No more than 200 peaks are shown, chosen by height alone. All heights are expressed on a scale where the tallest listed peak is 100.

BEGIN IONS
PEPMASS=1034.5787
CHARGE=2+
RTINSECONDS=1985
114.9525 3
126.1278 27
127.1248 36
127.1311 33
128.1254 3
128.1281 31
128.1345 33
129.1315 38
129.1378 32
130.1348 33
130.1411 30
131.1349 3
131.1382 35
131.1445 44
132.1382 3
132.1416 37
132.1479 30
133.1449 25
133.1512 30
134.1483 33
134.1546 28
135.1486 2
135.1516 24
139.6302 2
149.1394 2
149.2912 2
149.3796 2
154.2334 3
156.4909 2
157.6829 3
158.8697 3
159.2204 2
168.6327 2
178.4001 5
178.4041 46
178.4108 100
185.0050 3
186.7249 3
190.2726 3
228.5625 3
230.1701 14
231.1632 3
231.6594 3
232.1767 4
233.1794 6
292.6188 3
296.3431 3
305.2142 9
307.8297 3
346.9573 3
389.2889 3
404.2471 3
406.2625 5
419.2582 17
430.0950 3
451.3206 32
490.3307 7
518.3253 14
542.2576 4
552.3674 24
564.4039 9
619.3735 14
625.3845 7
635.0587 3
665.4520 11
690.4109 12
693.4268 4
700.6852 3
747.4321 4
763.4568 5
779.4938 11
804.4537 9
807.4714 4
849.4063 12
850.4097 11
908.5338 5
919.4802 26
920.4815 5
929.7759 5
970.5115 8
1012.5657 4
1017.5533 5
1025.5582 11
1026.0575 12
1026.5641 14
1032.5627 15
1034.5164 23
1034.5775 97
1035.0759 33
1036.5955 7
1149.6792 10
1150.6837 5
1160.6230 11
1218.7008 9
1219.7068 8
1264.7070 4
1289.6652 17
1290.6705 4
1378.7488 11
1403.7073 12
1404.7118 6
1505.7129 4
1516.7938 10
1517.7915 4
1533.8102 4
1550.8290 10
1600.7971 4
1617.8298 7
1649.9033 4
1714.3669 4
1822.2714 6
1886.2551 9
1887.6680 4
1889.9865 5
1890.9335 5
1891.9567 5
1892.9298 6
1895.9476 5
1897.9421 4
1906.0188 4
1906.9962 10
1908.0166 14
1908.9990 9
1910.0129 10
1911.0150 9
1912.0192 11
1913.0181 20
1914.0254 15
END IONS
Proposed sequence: (tmtpro)-NVTANDLQENITK(tmtpro)
P(correct): 0.99
Other contenders: none
Molecular formula: C76[13C]14H152N20[15N]4O30
Calculated monoisotopic mass: 2067.1457 Da
Protein: Rho GTPase-activating protein 19 (ARHGAP19, Q14CB8)
Residues: 280-292
Species: Homo sapiens
Marked peaks: 126.1278 reporter, 127.1248 reporter, 127.1311 reporter, 128.1254 reporter, 128.1281 reporter, 128.1345 reporter, 129.1315 reporter, 129.1378 reporter, 130.1348 reporter, 130.1411 reporter, 131.1349 reporter, 131.1382 reporter, 131.1445 reporter, 132.1382 reporter, 132.1416 reporter, 132.1479 reporter, 133.1449 reporter, 133.1512 reporter, 134.1483 reporter, 134.1546 reporter, 135.1486 reporter, 135.1516 reporter, 305.2142 tag ion, 419.2582 b1, 451.3206 y1, 490.3307 a2, 518.3253 b2, 552.3674 y2, 619.3735 b3, 665.4520 y3, 690.4109 b4, 779.4938 y4, 804.4537 b5, 908.5338 y5, 919.4802 b6, 920.4815 b6 iso1, 1032.5627 b7, 1034.5775 precursor^2, 1035.0759 precursor^2 iso1, 1036.5955 y6, 1149.6792 y7, 1150.6837 y7 iso1, 1160.6230 b8, 1264.7070 y8, 1289.6652 b9, 1290.6705 b9 iso1, 1378.7488 y9, 1403.7073 b10, 1404.7118 b10 iso1, 1516.7938 b11, 1517.7915 b11 iso1, 1533.8102 y11-NH3, 1550.8290 y11, 1617.8298 b12, 1649.9033 y12

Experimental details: This sample is of Homo sapiens origin. Recorded for this sample: strain: HCT116; material: cell lysate; extract: soluble fraction after 48-58 °C heat gradient; multiplexed treatments: water control, O-acetyl-ADP-ribose, ADP-ribose, nicotinamide, NAD, AMP (1 mM each). The proteins underwent trypsin digestion. The measurements used Orbitrap Fusion Lumos as the mass spectrometer and HCD for fragmentation.